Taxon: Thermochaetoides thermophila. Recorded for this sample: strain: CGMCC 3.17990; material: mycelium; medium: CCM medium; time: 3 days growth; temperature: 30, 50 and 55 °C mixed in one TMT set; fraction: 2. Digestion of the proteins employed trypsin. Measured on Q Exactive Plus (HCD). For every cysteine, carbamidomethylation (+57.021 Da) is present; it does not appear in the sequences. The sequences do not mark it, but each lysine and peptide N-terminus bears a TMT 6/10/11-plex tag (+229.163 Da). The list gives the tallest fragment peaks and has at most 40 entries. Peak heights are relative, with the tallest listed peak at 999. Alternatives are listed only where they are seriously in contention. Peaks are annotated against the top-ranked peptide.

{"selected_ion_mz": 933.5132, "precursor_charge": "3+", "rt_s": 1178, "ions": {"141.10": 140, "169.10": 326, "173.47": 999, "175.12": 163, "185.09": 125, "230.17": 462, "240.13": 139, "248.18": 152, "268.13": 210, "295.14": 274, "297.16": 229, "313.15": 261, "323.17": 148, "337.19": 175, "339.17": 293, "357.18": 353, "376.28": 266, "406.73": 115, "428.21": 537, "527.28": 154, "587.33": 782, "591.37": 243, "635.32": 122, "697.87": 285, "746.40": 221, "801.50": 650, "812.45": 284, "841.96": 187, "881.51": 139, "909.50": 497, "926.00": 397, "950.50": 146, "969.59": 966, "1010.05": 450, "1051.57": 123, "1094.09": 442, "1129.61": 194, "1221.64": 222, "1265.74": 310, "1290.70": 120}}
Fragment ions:
| m/z | ion |
|---|---|
| 230.17 | whole tag |
| 295.14 | int SQP-H2O |
| 297.16 | int QPA |
| 313.15 | int SQP |
| 323.17 | int QPP |
| 376.28 | y1 |
| 587.33 | b4 |
| 591.37 | y3 |
| 635.32 | int PPQPSQ |
| 801.50 | y5 |
| 881.51 | a7 |
| 909.50 | b7 |
| 969.59 | y7 |
| 1221.64 | b10 |
| 1265.74 | y10 |
Proposed sequence: AASQPPQPSQPSQPAQPAPLSQK [fairly high]
Mods: only the fixed ones
Elemental formula: C117[13C]8H202N32[15N]2O38
Precursor error: +1.8 ppm
Intensity explained: 45%
Bond coverage: 8 of 22
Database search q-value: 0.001
Protein: WW domain-containing protein (CTHT_0065110, G0SG57)
Protein positions: 1469-1491
Residues the ladder does not order: A1-Q4, P5-Q7, P8-Q10, P11-Q13, P14-Q16, P17-A18, P19-L20, S21-Q22